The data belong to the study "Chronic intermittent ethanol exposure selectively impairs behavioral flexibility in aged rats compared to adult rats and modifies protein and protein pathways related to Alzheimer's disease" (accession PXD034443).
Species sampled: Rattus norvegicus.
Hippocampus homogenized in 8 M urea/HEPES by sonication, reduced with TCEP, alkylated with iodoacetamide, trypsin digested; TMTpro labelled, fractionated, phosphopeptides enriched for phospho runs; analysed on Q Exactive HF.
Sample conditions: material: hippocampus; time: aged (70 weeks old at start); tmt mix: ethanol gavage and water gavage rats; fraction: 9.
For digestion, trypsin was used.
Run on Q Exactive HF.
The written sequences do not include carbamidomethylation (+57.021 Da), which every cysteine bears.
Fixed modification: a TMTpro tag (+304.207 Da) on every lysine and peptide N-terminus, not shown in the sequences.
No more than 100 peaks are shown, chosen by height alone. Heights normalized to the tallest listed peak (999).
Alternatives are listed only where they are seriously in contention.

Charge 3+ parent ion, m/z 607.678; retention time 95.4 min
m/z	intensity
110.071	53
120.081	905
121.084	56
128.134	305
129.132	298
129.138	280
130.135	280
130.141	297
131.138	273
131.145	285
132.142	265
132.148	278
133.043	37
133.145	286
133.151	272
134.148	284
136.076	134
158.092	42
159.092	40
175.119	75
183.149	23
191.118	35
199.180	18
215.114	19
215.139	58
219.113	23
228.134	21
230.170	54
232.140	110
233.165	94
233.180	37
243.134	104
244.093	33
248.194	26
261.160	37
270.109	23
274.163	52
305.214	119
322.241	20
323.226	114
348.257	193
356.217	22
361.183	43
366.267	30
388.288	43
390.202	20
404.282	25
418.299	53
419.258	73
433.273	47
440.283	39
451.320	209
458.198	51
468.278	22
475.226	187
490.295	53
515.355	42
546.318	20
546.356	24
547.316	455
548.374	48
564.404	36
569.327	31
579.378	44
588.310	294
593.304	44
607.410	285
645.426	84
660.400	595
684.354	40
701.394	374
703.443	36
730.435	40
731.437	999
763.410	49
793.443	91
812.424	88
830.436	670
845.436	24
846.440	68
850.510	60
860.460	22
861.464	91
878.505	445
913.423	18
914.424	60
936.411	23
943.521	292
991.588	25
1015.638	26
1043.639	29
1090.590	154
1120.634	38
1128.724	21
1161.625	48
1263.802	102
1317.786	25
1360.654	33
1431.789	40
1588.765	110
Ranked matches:
1. NAGLAFIELINEGR (prob. 99%)
Mods: only the fixed ones
Formula: C75[13C]7H134N20[15N]2O24
Bond coverage: 13 of 13
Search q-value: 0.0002
Source protein: Neurobeachin (Nbea, A0A8I6AP41)
Residues: 1944-1957
Taxon: Rattus norvegicus
Observed mass: 1820.012 Da
Annotation: F immonium (120.08); F immonium M+1 (121.08); tag reporter (128.13); tag reporter (129.13); tag reporter (129.14); tag reporter (130.14); tag reporter (130.14); tag reporter (131.14); tag reporter (131.15); tag reporter (132.14); tag reporter (132.15); tag reporter (133.15); tag reporter (133.15); tag reporter (134.15); y1-NH3 (158.09); y1 (175.12); int AF-CO (191.12); y2-NH3 (215.11); int IE-CO (215.14); int AF (219.11); int IN (228.13); y2 (232.14); int FI-CO (233.17); int IE (243.13); int NE (244.09); int FI (261.16); tag ion (305.21); int IEL (356.22); y3 (361.18); int FIE (390.20); b1 (419.26); y4-NH3 (458.20); y4 (475.23); b2 (490.30); b3 (547.32); y5 (588.31); b4 (660.40); y6 (701.39); a5 (703.44); b5 (731.44); y7-H2O (812.42); y7 (830.44); a6 (850.51); b6 (878.51); y8 (943.52); b7 (991.59); y9 (1090.59); b8 (1120.63); y10 (1161.63)